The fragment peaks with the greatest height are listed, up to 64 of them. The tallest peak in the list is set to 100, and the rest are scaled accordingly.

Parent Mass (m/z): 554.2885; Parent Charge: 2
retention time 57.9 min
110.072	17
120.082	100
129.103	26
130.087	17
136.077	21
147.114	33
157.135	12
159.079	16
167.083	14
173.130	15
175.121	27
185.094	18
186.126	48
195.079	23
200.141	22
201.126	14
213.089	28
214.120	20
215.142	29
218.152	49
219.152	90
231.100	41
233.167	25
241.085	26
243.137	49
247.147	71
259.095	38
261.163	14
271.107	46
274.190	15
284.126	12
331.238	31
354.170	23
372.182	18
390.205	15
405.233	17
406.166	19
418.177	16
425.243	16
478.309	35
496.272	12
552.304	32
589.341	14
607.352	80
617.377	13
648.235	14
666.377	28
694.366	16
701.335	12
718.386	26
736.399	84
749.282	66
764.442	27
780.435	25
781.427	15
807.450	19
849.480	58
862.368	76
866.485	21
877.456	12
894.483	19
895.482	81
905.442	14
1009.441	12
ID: EELEEFLAK
Conf.: 99%
Chemical formula: C50H78N10O18 | Mass error: +11.6 ppm | Share of listed intensity explained: 40% | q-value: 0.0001 | Observed mass: 1106.562 Da | Order not fixed by the main ion series: none
Labelled peaks:
110.072	17 <?>
120.082	100 <Imm-F>
129.103	26 <y1-H2O>
130.087	17 <y1-NH3>
136.077	21 <?>
147.114	33 <y1>
157.135	12 <?>
159.079	16 <?>
167.083	14 <?>
173.130	15 <?>
175.121	27 <?>
185.094	18 <?>
186.126	48 <?>
195.079	23 <?>
200.141	22 <y2-H2O>
201.126	14 <y2-NH3>
213.089	28 <?>
214.120	20 <?>
215.142	29 <?>
218.152	49 <y2>
219.152	90 <?>
231.100	41 <a2>
233.167	25 <?>
241.085	26 <b2-H2O>
243.137	49 <?>
247.147	71 <?>
259.095	38 <b2>
261.163	14 <?>
271.107	46 <?>
274.190	15 <?>
284.126	12 <?>
331.238	31 <y3>
354.170	23 <b3-H2O>
372.182	18 <b3>
390.205	15 <internal EFL>
405.233	17 <?>
406.166	19 <internal EEF>
418.177	16 <?>
425.243	16 <y7++>
478.309	35 <y4>
496.272	12 <?>
552.304	32 <?>
589.341	14 <y5-H2O>
607.352	80 <y5>
617.377	13 <?>
648.235	14 <?>
666.377	28 <?>
694.366	16 <?>
701.335	12 <?>
718.386	26 <y6-H2O>
736.399	84 <y6>
749.282	66 <?>
764.442	27 <?>
780.435	25 <?>
781.427	15 <?>
807.450	19 <?>
849.480	58 <y7>
862.368	76 <?>
866.485	21 <?>
877.456	12 <?>
894.483	19 <?>
895.482	81 <?>
905.442	14 <?>
1009.441	12 <?>

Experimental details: Digestion enzyme: trypsin. Fragmentation: HCD; instrument: Orbitrap Fusion.